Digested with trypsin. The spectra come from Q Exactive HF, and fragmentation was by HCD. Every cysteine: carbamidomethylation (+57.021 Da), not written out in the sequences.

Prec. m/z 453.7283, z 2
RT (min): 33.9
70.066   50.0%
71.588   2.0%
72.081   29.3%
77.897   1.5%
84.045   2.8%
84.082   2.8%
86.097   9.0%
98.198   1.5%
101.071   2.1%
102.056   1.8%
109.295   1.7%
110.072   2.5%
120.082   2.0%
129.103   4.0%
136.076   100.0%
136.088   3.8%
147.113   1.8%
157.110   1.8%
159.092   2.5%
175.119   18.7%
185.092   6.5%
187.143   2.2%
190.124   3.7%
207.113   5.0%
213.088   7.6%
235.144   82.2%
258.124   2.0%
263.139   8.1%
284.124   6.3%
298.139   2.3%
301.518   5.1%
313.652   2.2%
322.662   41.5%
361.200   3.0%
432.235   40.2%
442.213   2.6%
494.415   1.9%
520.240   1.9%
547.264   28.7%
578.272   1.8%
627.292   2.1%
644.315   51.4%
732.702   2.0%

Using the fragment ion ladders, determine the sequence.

The precursor's neutral mass is 905.442 Da, given m/z 453.7283 and charge 2+.

Starting from water plus a proton (19.018), the y series reads from the C-terminus:
y1 175.119: +156.101 = R
y2 361.200: +186.081 = W
y3 432.235: +71.035 = A
y4 547.264: +115.029 = D
y5 644.315: +97.051 = P
From the last y ion to the intact peptide (MH+): 262.13 = a gap, perhaps V + Y

The steps fix [gap 262.13]PDAWR, where a mass stands for residues that they leave open.

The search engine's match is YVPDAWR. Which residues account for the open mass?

YV accounts for the 262.13 gap (calc. 262.132).
Calculated mass 905.440 Da; observed 905.442 Da.

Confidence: 99%
Matched peaks: Imm-Y 136.076 | a2 235.144 | y5 644.315 | Imm-P 70.066 | y5++ 322.662 | y3 432.235 | Imm-V 72.081 | y4 547.264 | y1 175.119 | b2 263.139 | internal PD 213.088 | internal PD-CO 185.092 | internal PDA 284.124 | y2 361.200 | Imm-W 159.092 | y5-NH3 627.292 | internal AW 258.124 | y1-H2O 157.110